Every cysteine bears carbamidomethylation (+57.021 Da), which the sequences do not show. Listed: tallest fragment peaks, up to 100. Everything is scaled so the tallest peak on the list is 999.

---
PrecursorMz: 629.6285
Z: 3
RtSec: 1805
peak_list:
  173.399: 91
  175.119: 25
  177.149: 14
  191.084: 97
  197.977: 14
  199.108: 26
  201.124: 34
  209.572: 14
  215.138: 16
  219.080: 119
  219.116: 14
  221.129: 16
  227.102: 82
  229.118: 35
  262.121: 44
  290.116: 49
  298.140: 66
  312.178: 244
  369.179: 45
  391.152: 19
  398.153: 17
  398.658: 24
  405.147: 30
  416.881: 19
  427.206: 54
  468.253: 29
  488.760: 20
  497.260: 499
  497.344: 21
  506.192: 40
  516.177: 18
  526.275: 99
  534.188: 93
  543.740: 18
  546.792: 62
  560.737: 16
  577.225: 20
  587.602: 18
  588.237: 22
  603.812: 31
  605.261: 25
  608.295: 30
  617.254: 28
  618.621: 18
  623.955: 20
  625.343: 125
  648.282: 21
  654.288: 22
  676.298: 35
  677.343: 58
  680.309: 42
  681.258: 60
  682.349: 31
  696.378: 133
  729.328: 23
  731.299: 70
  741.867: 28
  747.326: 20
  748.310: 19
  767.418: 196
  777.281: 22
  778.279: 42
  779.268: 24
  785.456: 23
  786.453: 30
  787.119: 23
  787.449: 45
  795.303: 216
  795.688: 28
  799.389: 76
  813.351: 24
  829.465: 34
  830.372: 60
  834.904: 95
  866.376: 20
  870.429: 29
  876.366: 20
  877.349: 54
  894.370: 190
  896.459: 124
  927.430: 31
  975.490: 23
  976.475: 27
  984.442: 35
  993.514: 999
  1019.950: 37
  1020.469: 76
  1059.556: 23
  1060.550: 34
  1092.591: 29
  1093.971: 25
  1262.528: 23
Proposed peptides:
- M[Oxidation]AADEFNVPEAAVVDHR [very high, 99%]
Modified residues: oxidation on M1 | Elemental formula: C80H123N23O28S | Matched intensity: 78% | Backbone bonds with an ion: 16 of 16 | From protein: Transketolase (tkt1, A0A0D8FXP6) | Position in protein: 145-161 | Taxon: Ferrimicrobium acidiphilum | Precursor neutral mass: 1885.864 Da | Order not shown by the fragments: none
Labelled peaks: 175.119: y1, 191.084: a2, 199.108: int. PE-CO, 219.080: b2, 227.102: int. PE, 262.121: a3, 290.116: b3, 298.140: int. PEA, 312.178: y2, 369.179: int. PEAA, 405.147: b4, 427.206: y3, 497.260: y9++, 506.192: a5, 516.177: b5-H2O, 526.275: y4, 534.188: b5, 546.792: y10++, 603.812: y11++, 608.295: parent-CH4SO+++, 617.254: b6-CH4SO, 623.955: parent-NH3+++, 625.343: y5, 677.343: y12++, 681.258: b6, 696.378: y6, 731.299: b7-CH4SO, 741.867: y13++, 767.418: y7, 777.281: b7-H2O, 778.279: b7-NH3, 795.303: b7, 799.389: y14++, 830.372: b8-CH4SO, 834.904: y15++, 866.376: a8, 870.429: y16++, 876.366: b8-H2O, 877.349: b8-NH3, 894.370: b8, 896.459: y8, 975.490: y9-H2O, 976.475: y9-NH3, 993.514: y9, 1092.591: y10, 1262.528: b12

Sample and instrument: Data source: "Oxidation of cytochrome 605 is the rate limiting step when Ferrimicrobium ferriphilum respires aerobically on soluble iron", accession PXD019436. Sample species: Ferrimicrobium acidiphilum DSM 19497. Cells lysed in 1% SDS with sonication, reduced with TCEP, alkylated with iodoacetamide, chloroform-methanol precipitated, trypsin digested, SepPak cleaned, basic reverse phase fractionated into 12 fractions; nano C18 LC on Orbitrap Fusion, DDA HCD. Sample conditions: run type: fraction series; strain: DSM 19497; material: cells; fraction: basic reverse phase fraction 06. enzyme=trypsin. Measured on Orbitrap Fusion (HCD).